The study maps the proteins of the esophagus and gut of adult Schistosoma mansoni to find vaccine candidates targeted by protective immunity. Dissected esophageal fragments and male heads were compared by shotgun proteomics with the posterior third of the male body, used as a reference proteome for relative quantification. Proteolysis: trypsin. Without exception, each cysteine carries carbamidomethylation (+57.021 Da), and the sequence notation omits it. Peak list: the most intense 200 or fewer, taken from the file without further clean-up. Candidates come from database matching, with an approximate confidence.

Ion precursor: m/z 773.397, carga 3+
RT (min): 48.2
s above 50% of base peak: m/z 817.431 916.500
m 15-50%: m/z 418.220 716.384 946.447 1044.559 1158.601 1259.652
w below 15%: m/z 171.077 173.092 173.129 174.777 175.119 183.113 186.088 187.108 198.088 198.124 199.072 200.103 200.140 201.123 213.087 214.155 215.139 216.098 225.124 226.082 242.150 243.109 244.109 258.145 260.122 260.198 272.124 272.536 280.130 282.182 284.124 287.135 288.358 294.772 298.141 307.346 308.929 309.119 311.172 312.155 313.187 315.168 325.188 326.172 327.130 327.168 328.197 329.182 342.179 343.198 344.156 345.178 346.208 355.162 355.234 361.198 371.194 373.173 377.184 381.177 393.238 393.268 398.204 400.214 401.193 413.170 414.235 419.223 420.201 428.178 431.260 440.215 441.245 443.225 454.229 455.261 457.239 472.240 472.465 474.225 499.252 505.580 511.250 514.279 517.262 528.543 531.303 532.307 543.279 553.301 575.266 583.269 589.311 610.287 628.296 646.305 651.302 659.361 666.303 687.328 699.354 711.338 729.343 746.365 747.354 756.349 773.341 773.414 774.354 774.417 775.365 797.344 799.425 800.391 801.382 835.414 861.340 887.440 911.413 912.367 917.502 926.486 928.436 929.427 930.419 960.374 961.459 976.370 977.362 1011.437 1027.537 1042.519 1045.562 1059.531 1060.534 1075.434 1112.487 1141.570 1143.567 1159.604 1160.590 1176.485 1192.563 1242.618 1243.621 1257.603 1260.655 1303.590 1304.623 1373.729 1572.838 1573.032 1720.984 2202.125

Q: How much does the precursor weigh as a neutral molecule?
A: With 1.00728 as the proton mass, (m/z − 1.00728) × 3 = 2317.169 Da.

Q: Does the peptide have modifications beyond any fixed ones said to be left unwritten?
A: No modification to report.

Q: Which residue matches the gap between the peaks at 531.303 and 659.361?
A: The two peaks differ by 128.058; this matches glutamine (Q), residue mass 128.059.

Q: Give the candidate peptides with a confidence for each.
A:
1. TASKEETAQITNQVTGQIGWR, probability 0.99

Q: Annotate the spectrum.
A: 173.092 b2; 173.129 int(VT-CO); 175.119 y1; 183.113 int(VT-H2O); 186.088 int(GQ); 198.088 int(TN-H2O); 200.103 int(AQ); 201.123 int(VT); 214.155 int(QI-CO); 215.139 int(IT); 216.098 int(TN); 242.150 int(QI); 243.109 int(NQ); 244.109 int(GW); 258.145 int(KE); 260.122 b3; 287.135 int(TGQ); 311.172 int(ITN-H2O); 313.187 int(AQI); 325.188 int(QIT-H2O); 327.168 int(SKE-H2O); 329.182 int(ITN); 342.179 int(NQV); 343.198 int(QIT); 344.156 int(TNQ); 345.178 int(SKE); 361.198 y2; 371.194 b4-NH3; 400.214 y7-H2O++; 401.193 y3-NH3; 414.235 int(TAQI); 418.220 y3; 419.223 y3 M+1; 443.225 int(TNQV); 457.239 int(QITN); 499.252 b5-H2O; 514.279 y4-NH3; 517.262 b5; 531.303 y4; 532.307 y4 M+1; 628.296 b6-H2O; 646.305 b6; 659.361 y5; 699.354 y6-NH3; 716.384 y6; 729.343 b7-H2O; 747.354 b7; 799.425 y7-H2O; 817.431 y7; 916.500 y8; 917.502 y8 M+1; 928.436 b9-H2O; 929.427 b9-NH3; 946.447 b9; 1027.537 y9-NH3; 1044.559 y9; 1045.562 y9 M+1; 1059.531 b10; 1060.534 b10 M+1; 1141.570 y10-NH3; 1158.601 y10; 1159.604 y10 M+1; 1160.590 b11; 1242.618 y11-NH3; 1243.621 y11-NH3 M+1; 1257.603 b12-NH3; 1259.652 y11; 1260.655 y11 M+1
Likely also present: VGDVTVDM[+15.9949]MYGGMR [z=2] - 272.124 b3; 420.201 y4; 472.240 b5; 583.269 y5; 861.340 y7; 976.370 y8; 1075.434 y9; 1176.485 y10